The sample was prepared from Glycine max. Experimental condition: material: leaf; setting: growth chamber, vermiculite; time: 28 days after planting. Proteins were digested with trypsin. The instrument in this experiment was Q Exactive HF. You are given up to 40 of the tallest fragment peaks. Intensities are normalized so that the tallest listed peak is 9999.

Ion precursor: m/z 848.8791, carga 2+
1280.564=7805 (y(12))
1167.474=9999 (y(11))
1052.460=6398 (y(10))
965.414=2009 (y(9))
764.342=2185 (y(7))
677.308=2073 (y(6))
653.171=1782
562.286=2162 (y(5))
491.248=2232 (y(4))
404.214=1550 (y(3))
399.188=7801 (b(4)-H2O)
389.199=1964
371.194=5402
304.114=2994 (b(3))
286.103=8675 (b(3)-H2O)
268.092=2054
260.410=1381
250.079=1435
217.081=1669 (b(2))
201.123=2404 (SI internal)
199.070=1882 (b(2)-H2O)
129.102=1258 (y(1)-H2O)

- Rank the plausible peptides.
  ESSIIDSNSSDASQEK
Match confidence: confident, 99%

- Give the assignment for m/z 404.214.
  You are looking at y(3) at m/z 404.214, which corresponds to the last 3 residues (QEK), charge 1+.

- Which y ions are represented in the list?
  y3, y4, y5, y6, y7, y9, y10, y11 and y12.

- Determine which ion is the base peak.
  The signal at m/z 1167.474 corresponds to y(11), namely the last 11 residues (DSNSSDASQEK), charge 1+.